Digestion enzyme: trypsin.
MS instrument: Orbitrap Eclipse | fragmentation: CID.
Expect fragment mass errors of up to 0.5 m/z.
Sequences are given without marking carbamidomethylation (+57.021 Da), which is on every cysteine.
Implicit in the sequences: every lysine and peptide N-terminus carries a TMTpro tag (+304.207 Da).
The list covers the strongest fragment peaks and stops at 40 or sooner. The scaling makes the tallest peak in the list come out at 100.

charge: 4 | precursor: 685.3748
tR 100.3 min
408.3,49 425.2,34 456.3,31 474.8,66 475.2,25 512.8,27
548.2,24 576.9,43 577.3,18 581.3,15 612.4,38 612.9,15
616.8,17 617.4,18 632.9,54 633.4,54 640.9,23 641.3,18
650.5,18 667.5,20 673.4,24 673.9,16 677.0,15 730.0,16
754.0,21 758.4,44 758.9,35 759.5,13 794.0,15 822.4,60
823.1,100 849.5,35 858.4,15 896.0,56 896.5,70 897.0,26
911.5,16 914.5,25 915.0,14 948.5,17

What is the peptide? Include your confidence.
TGSLDAVFGAGLIAHLPDPAENLR
Estimated confidence: 0.99
Other candidates: none close

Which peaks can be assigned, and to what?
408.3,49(?) 425.2,34(?) 456.3,31(y8^2+) 474.8,66(?) 475.2,25(?) 512.8,27(y9^2+)
548.2,24(?) 576.9,43(?) 577.3,18(?) 581.3,15(y10^2+) 612.4,38(?) 612.9,15(?)
616.8,17(?) 617.4,18(?) 632.9,54(?) 633.4,54(?) 640.9,23(?) 641.3,18(?)
650.5,18(?) 667.5,20(?) 673.4,24(y12^2+) 673.9,16(?) 677.0,15(?) 730.0,16(y13^2+)
754.0,21(b13^2+) 758.4,44(y14^2+) 758.9,35(?) 759.5,13(?) 794.0,15(y15^2+) 822.4,60(y16^2+)
823.1,100(?) 849.5,35(b6) 858.4,15(b15^2+) 896.0,56(y17^2+) 896.5,70(?) 897.0,26(?)
911.5,16(y8) 914.5,25(b16^2+) 915.0,14(?) 948.5,17(b7)